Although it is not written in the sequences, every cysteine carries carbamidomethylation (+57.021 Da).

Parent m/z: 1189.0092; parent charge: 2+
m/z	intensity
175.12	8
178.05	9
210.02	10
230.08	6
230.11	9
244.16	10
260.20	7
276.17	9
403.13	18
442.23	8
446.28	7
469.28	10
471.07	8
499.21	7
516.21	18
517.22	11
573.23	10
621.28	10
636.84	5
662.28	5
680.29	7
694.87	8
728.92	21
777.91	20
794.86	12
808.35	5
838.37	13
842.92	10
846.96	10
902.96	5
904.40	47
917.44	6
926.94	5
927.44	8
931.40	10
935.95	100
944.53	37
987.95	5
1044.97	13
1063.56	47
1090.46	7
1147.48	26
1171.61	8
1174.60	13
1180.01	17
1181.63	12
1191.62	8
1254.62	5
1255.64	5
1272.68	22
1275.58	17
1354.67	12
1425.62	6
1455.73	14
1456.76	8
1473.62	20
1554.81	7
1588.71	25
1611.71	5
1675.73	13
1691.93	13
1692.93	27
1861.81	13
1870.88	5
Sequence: [+42.0106]-MDNLGESPTDKGGEPGESEETR
Reliability: very high, 99%
Formula: C94H149N27O43S; Error: +0.6 ppm; Explained intensity: 37%; Backbone bonds with an ion: 13 of 21; Protein: Transcription initiation factor TFIID subunit 11 (Taf11, Q99JX1); Species: Mus musculus; Order not fixed by the main ion series: M1-D2, P8-D10, G13-E14, P15-E17, S18-E20
Peak annotations: 175.12 [y1]; 276.17 [y2]; 403.13 [b3]; 442.23 [PTDK internal]; 516.21 [b4]; 517.22 [y4-17]; 573.23 [b5]; 621.28 [y5]; 794.86 [y15^2+]; 838.37 [y16^2+]; 904.40 [y8]; 931.40 [y18^2+]; 987.95 [y19^2+]; 1044.97 [y20^2+]; 1090.46 [y10]; 1147.48 [y11]; 1180.01 [p-18^2+]; 1275.58 [y12]; 1473.62 [b14]; 1588.71 [y15]; 1675.73 [y16]; 1861.81 [y18]

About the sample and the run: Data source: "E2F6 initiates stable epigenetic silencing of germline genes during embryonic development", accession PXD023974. Species sampled: Mus musculus. Recorded for this sample: strain: E14TG2a embryonic stem cells; material: nuclear extract; genotype: control (no tagged E2F6); treatment: anti-HA immunoprecipitation. MS instrument: Q Exactive Plus.